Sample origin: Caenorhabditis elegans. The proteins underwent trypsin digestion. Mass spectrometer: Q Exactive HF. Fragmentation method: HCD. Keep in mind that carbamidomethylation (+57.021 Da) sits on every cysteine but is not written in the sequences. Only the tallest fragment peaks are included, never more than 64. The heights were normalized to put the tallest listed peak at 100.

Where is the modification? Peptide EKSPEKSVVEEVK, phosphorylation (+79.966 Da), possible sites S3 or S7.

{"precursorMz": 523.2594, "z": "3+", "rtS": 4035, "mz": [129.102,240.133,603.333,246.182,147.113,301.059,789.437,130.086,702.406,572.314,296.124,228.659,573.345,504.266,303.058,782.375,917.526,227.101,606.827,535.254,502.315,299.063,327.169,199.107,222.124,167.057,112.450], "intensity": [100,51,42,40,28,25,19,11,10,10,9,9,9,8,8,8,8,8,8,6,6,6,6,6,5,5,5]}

Assigned site S3: EKS[Phospho]PEKSVVEEVK. The assignment to S3 agrees with y10++ at 572.314, y7 at 789.437 and y8 at 917.526, while the assignment to S7 does not.

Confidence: 99%
Peak annotations: 129.10: y1-H2O, 130.09: y1-NH3, 147.11: y1, 199.11: PE-CO internal, 227.10: PE internal, 240.13: b2-H2O, 246.18: y2, 327.17: b3-H3PO4, 504.27: y4, 572.31: y10++, 603.33: y5, 606.83: y11-H3PO4++, 702.41: y6, 789.44: y7, 917.53: y8